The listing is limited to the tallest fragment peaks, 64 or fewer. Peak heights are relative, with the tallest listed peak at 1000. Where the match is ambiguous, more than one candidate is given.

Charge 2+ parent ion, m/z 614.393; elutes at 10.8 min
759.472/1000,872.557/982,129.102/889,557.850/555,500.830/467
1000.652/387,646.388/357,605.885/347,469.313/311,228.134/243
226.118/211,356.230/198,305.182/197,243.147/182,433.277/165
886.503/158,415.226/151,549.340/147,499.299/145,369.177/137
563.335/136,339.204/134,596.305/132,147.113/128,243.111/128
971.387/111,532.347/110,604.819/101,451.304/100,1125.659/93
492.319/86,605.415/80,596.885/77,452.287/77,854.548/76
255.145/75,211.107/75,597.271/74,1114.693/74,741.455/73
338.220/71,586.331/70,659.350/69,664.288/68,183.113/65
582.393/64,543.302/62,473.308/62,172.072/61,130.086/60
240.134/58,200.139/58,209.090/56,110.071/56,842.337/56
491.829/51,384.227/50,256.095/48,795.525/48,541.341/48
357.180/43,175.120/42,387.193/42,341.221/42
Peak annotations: y1 +K (147.113); y3 +GT (305.182); y4 +K (433.277); y5 +V (532.347); y6 +N (646.388); y7 +L (759.472); y8 +L (872.557); y9 +K (1000.652); y9(2+) (500.830); y10 +N (1114.693); y10(2+) (557.850); b2 +IN (228.134); b3 +K (356.230); b4 +L (469.313); b5 +L (582.393); b10(2+) (541.341); y1-H2O (129.102); y1-NH3 (130.086); y7-H2O (741.455); y8-H2O (854.548); y9-NH3(2+) (492.319); y10-NH3(2+) (549.340); b2-NH3 (211.107); b3-H2O (338.220); b3-NH3 (339.204); b4-H2O (451.304); b4-NH3 (452.287); a2 (200.139); precursor-NH3(2+) (605.885); int NK (243.147); int LLN (341.221)
Candidate: INKLLNVKGTK
Confidence: confident
Modifications: none; Formula: C55H102N16O15; Matched intensity: 73%; Cleavages seen: 9 of 10; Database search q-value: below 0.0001; Organism: Akkermansia muciniphila; Precursor neutral mass: 1226.771 Da; Order taken from the database: G9-T10

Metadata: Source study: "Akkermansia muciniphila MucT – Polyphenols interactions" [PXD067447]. The sample derives from Akkermansia muciniphila ATCC BAA-835. Recorded for this sample: strain: MucT (ATCC BAA-835); material: cells; medium: basal medium; treatment: vehicle control; time: 12 h. The digesting enzyme was trypsin. The fragmentation method was HCD, and the measurements were made on Orbitrap Exploris 480.